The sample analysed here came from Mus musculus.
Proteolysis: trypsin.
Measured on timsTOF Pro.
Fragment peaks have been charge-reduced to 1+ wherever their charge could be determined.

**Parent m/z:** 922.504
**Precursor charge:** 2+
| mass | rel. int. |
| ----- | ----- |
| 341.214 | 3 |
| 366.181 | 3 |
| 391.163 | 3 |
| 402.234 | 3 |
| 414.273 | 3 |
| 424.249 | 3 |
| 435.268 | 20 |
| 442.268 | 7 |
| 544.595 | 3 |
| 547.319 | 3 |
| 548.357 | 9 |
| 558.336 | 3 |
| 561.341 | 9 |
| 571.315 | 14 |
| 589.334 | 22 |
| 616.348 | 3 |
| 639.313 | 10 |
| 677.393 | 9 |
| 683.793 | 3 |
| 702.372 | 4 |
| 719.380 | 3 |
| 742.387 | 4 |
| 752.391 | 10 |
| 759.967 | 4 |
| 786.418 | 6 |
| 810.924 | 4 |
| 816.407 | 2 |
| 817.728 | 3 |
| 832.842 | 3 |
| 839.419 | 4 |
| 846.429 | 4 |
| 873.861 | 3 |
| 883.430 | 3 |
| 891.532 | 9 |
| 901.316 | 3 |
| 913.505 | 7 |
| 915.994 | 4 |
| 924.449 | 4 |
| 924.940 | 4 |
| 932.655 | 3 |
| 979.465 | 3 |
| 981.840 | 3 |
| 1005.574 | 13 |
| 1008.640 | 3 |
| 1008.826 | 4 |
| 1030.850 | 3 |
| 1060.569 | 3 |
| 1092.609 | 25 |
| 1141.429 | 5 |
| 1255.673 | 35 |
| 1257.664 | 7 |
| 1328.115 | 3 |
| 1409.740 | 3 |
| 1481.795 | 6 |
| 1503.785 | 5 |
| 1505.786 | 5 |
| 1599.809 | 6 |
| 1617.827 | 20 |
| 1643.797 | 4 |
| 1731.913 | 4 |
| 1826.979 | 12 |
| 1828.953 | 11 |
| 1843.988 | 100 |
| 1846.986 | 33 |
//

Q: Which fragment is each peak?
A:
b3	341.214
a4	414.273
b4-H2O	424.249
y3	435.268
b4	442.268
y4	548.357
a5	561.341
b5-H2O	571.315
b5	589.334
y5	677.393
b6	752.391
b7	839.419
y6	891.532
prec-H2O^2	913.505
y7	1005.574
y8	1092.609
y9	1255.673
b11	1409.740
y11	1503.785
y12-H2O	1599.809
y12	1617.827
prec	1843.988

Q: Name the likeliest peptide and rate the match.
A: IINTFYSNK(+86.04)EIFLR (0.90)

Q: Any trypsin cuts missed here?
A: Missed cleavages: none.